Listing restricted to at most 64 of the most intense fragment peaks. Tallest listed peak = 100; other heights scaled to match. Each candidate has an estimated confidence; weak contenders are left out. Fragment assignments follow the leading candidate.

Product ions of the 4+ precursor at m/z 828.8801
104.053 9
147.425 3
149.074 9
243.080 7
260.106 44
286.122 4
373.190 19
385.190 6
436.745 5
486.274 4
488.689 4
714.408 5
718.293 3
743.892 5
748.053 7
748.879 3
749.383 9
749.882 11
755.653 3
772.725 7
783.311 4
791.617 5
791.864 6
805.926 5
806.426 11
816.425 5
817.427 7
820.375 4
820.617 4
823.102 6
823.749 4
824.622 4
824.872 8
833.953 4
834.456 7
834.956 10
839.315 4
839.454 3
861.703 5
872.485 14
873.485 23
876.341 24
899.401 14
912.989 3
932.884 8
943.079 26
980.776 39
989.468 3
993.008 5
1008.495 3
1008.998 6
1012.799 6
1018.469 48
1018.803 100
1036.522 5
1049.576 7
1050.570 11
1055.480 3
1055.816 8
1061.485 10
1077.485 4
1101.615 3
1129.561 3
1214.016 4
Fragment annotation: 104.053 [imm M] | 243.080 [b2-NH3] | 260.106 [b2] | 373.190 [b3] | 486.274 [b4] | 488.689 [y7 2+] | 783.311 [y12 2+] | 824.622 [prec-NH3 4+] | 824.872 [prec-NH3 4+ iso1] | 839.315 [y6] | 861.703 [y21 3+] | 876.341 [y14 2+] | 899.401 [y22 3+] | 932.884 [y15 2+] | 943.079 [y23 3+] | 980.776 [y24 3+] | 1018.469 [y25 3+] | 1018.803 [y25 3+ iso1]
Peptide call: MQILMIRYPSSQLGEMSLEEHSQC[+57.0215]EC[+57.0215]R
Confidence: 90%
Modified residues: carbamidomethylation on C24 and carbamidomethylation on C26
Chemical formula: C136H222N40O46S5
Theoretical neutral mass: 3311.4865 Da
Precursor mass error: +1.4 ppm
Bonds covered: 10 of 26
Measured neutral mass: 3311.491 Da
Order not shown by the fragments: M1-Q2, R7-Q12, G14-E15, M16-E20, S22-R27

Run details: Ion dissociation was performed by HCD. Source: synthetic peptides.